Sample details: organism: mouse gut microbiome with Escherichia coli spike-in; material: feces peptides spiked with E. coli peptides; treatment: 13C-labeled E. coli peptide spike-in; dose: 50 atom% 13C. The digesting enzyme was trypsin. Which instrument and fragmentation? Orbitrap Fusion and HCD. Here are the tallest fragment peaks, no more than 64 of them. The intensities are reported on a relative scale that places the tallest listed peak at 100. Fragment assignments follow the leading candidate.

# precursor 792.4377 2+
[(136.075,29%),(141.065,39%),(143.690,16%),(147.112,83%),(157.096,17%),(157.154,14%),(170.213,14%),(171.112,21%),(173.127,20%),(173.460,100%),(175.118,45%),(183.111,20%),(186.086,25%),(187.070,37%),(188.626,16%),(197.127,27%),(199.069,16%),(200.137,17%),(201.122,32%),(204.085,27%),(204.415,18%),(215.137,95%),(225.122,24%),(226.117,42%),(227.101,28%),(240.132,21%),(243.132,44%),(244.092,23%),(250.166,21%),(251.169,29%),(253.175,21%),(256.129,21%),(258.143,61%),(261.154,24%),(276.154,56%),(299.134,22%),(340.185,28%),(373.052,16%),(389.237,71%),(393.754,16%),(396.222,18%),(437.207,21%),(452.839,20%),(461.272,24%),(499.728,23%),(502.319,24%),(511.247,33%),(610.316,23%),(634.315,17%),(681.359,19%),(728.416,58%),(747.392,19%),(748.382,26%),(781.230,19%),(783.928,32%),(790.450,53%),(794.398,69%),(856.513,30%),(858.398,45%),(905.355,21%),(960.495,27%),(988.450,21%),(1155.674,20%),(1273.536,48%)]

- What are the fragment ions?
  147.112 (y1), 215.137 (a2), 225.122 (b2-18), 243.132 (b2), 244.092 (GEG internal), 258.143 (y2-18), 276.154 (y2), 340.185 (PEI internal), 389.237 (y3), 502.319 (y4), 728.416 (y6), 783.928 (precursor-17(2+)), 856.513 (y7), 1155.674 (y10)

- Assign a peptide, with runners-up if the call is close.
  ELGEGNKKPEILEK
Confidence in the match: 99%

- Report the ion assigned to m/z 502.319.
  At m/z 502.319 the ion is y4, which denotes the last 4 residues (ILEK), charge 1+.